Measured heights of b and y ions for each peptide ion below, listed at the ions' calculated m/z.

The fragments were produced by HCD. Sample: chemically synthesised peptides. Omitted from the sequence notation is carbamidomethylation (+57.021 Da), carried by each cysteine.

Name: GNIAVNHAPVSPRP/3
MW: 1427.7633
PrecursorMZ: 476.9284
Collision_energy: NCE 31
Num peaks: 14
116.071 9 y1
172.072 36 b2
285.156 11 b3
369.224 7 y3
430.741 16 y8²⁺
456.257 13 y4
487.762 12 y9²⁺
537.296 14 y10²⁺
555.325 9 y5
572.815 44 y11²⁺
629.357 11 y12²⁺
652.378 100 y6
723.415 30 y7
860.474 6 y8

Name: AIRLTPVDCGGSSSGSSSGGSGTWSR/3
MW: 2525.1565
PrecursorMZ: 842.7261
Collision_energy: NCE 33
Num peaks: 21
175.119 45 y1
262.151 18 y2
341.230 14 b3
549.278 15 y4
555.361 94 b5
606.299 29 y5
693.331 17 y6
750.353 39 y7
751.482 58 b7
807.374 72 y8
866.509 100 b8
894.406 84 y9
981.438 70 y10
1026.540 17 b9
1068.470 39 y11
1083.562 16 b10
1125.492 71 y12
1140.583 24 b11
1212.524 45 y13
1227.615 15 b12
1299.556 37 y14

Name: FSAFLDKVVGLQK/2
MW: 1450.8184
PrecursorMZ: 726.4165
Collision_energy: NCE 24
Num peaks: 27
147.113 35 y1
235.108 15 b2
275.171 40 y2
306.145 29 b3
388.255 10 y3
445.277 75 y4
453.213 28 b4
500.314 7 y9²⁺
544.345 45 y5
566.297 17 b5
573.848 62 y10²⁺
589.334 8 b11²⁺
609.366 100 y11²⁺
643.414 37 y6
652.882 70 y12²⁺
681.324 32 b6
771.509 60 y7
809.419 12 b7
886.536 94 y8
908.488 38 b8
999.620 61 y9
1007.556 51 b9
1064.578 11 b10
1146.688 24 y10
1177.662 42 b11
1217.725 13 y11
1305.720 25 b12

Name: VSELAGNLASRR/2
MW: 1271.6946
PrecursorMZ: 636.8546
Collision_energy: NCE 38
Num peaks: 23
175.119 93 y1
187.108 42 b2
316.150 63 b3
331.220 3 y2
358.712 5 y6²⁺
387.222 18 y7²⁺
418.252 7 y3
422.741 26 y8²⁺
429.234 15 b4
479.283 100 y9²⁺
489.289 15 y4
500.271 6 b5
543.804 37 y10²⁺
557.293 4 b6
587.320 84 y11²⁺
602.373 8 y5
716.416 7 y6
773.438 38 y7
844.475 44 y8
957.559 16 y9
1086.601 7 y10
1098.590 21 b11
1173.633 7 y11

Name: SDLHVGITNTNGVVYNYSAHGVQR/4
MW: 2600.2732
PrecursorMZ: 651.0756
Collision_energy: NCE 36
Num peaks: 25
175.119 39 y1
298.667 18 y5²⁺
303.178 9 y2
334.185 7 y6²⁺
377.701 9 y7²⁺
453.209 60 b4
459.267 63 y4
516.255 40 y9²⁺
552.278 60 b5
596.326 69 y5
597.786 59 y10²⁺
605.297 7 b12²⁺
609.299 42 b6
647.320 46 y11²⁺
667.363 54 y6
704.365 7 b14²⁺
722.383 44 b7
725.365 11 y13²⁺
754.395 100 y7
823.431 22 b8
917.459 65 y8
937.474 8 b9
1031.502 72 y9
1194.565 50 y10
1293.633 18 y11

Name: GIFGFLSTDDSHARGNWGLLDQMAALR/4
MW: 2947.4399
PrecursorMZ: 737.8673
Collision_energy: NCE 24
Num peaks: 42
171.113 45 b2
175.119 18 y1
281.163 8 y5²⁺
288.203 11 y2
318.181 29 b3
345.192 12 y6²⁺
359.240 26 y3
375.203 15 b4
402.705 13 y7²⁺
430.277 82 y4
459.247 27 y8²⁺
515.789 3 y9²⁺
522.271 23 b5
561.318 56 y5
621.292 6 b17³⁺
632.660 9 y17³⁺
635.355 15 b6
640.299 11 b18³⁺
677.994 32 b19³⁺
689.376 42 y6
715.689 19 b20³⁺
722.387 5 b7
743.027 9 y20³⁺
754.031 38 b21³⁺
772.038 47 y21³⁺
796.717 30 b22³⁺
804.403 86 y7
809.733 73 y22³⁺
836.441 13 y15²⁺
840.397 11 b23³⁺
858.755 37 y23³⁺
864.076 7 b24³⁺
877.763 100 y24³⁺
917.487 24 y8
926.785 65 y25³⁺
931.434 19 b17²⁺
959.945 21 b18²⁺
1016.487 45 b19²⁺
1073.029 11 b20²⁺
1130.543 13 b21²⁺
1157.553 7 y21²⁺
1194.572 12 b22²⁺

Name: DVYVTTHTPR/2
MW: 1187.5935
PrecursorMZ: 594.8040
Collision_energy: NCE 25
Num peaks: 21
175.119 2 y1
215.103 26 b2
272.172 15 y2
306.167 1 y5²⁺
356.690 8 y6²⁺
373.219 15 y3
378.166 54 b3
406.225 20 y7²⁺
477.234 13 b4
487.756 100 y8²⁺
510.278 15 y4
537.291 13 y9²⁺
578.282 5 b5
611.326 22 y5
679.330 1 b6
712.374 65 y6
811.442 27 y7
816.389 3 b7
917.436 4 b8
974.505 20 y8
1014.489 1 b9

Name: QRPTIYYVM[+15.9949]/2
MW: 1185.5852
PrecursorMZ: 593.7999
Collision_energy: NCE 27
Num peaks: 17
166.053 100 y1
265.122 60 y2
285.167 8 b2
298.679 1 b5²⁺
380.211 9 b6²⁺
382.220 1 b3
428.185 14 y3
461.743 17 b7²⁺
483.267 2 b4
511.277 5 b8²⁺
591.248 7 y4
596.352 21 b5
704.332 1 y5
759.415 49 b6
902.433 3 y7
922.478 67 b7
1021.547 53 b8

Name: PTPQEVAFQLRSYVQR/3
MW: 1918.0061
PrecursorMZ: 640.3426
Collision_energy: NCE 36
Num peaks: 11
175.119 40 y1
199.108 27 b2
525.296 4 y8²⁺
598.830 11 y9²⁺
634.343 23 b11²⁺
634.349 23 y10²⁺
683.883 35 y11²⁺
748.404 88 y12²⁺
812.434 81 y13²⁺
860.960 100 y14²⁺
911.484 12 y15²⁺

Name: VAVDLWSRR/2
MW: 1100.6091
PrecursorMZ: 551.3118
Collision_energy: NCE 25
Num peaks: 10
171.113 15 b2
175.119 29 y1
359.211 100 y5²⁺
385.208 6 b4
466.259 17 y7²⁺
501.778 6 y8²⁺
604.331 6 y4
717.415 4 y5
832.442 6 y6
927.505 16 b8